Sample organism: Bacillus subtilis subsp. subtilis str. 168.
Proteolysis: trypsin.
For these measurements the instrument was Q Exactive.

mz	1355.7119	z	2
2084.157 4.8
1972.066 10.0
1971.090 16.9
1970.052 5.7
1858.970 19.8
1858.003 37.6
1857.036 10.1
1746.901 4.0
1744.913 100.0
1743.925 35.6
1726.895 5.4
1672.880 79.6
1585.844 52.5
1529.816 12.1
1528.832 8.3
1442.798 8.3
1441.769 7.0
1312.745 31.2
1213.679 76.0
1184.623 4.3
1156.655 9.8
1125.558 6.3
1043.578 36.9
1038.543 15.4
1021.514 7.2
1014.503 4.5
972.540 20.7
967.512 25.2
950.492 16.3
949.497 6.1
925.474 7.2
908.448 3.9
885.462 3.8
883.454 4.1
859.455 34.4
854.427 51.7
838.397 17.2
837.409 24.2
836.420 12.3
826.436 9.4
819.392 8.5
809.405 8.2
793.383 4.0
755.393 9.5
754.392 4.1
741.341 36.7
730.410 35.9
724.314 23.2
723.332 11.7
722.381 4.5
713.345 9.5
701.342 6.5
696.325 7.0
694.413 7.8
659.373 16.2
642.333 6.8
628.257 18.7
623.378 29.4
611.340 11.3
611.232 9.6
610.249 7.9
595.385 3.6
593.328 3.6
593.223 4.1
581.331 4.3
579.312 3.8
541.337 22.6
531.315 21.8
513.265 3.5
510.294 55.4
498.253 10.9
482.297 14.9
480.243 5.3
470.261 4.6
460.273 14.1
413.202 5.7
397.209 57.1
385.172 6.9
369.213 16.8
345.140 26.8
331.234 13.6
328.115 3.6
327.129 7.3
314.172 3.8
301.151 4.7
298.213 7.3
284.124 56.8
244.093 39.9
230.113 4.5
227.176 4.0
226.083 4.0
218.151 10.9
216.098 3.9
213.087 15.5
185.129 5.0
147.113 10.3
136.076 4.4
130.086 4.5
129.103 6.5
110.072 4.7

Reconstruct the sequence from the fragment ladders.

Precursor: m/z 1355.7119; charge: 2+; neutral mass: 2709.409 Da.

From a start of water plus a proton (19.018), the y ions read from the C-terminal end:
y1 147.113: +128.095 = K
y2 218.151: +71.038 = A
y3 331.234: +113.083 = L/I
y4 460.273: +129.039 = E
y5 531.315: +71.042 = A
y6 659.373: +128.058 = Q
y7 730.410: +71.037 = A
y8 859.455: +129.045 = E
y9 972.540: +113.085 = L/I
y10 1043.578: +71.038 = A
y11 1156.655: +113.077 = L/I
y12 1213.679: +57.024 = G
y13 1312.745: +99.066 = V
y15 1528.832: +216.087 = a gap (could be C + L/I, or D + T, or E + S, in either order)
y16 1585.844: +57.012 = G
y17 1672.880: +87.036 = S
y18 1743.925: +71.045 = A
Whole peptide (MH+) minus the last y ion: 966.49 = a gap of unknown composition

b series, reading in from the N-terminus, initial value a proton (1.007):
b2 244.093: +243.086 = a gap (could be D + Q, or E + N, or G + W, in either order)
b3 345.140: +101.047 = T
b 628.257: +283.117 = a gap (could be P + W, in either order)
b 741.341: +113.084 = L/I
b 854.427: +113.086 = L/I
b 967.512: +113.085 = L/I
b 1038.543: +71.031 = A

Result: (243.086 Da)T(283.117 Da)LLLASG(216.087 Da)VGLALEAQAELAK, incomplete where a mass is shown. L = Leu or Ile.

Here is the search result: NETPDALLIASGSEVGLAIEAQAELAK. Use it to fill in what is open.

243.086 = NE (calculated 243.086)
283.117 = PDA (calculated 283.117)
216.087 = SE (calculated 216.075)
Its calculated mass is 2709.407 Da, and the precursor gives 2709.409.

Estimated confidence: 99%
Ion assignments:
y1 147.11
y2 218.15
y3 331.23
y4 460.27
y5 531.32
y6 659.37
y7 730.41
y8 859.46
y9 972.54
y10 1043.58
y11 1156.66
y12 1213.68
y13 1312.75
y15 1528.83
y16 1585.84
y17 1672.88
y18 1743.93
b2 244.09
b3 345.14
b6 628.26
b7 741.34
b8 854.43
b9 967.51
b10 1038.54
y1-18 129.10
y1-17 130.09
y18-17 1726.90
b2-18 226.08
b3-18 327.13
b3-17 328.12
b6-18 610.25
b6-17 611.23
b7-18 723.33
b7-17 724.31
b8-18 836.42
b8-17 837.41
b9-18 949.50
b9-17 950.49
b10-17 1021.51
a2 216.10
a7 713.35
a8 826.44
AL internal 185.13
PD internal 213.09
LL internal 227.18
PDA internal 284.12
ALL internal 298.21
AIE internal 314.17
TPDA internal 385.17
PDAL internal 397.21
PDALL internal 510.29
PDALLI internal 623.38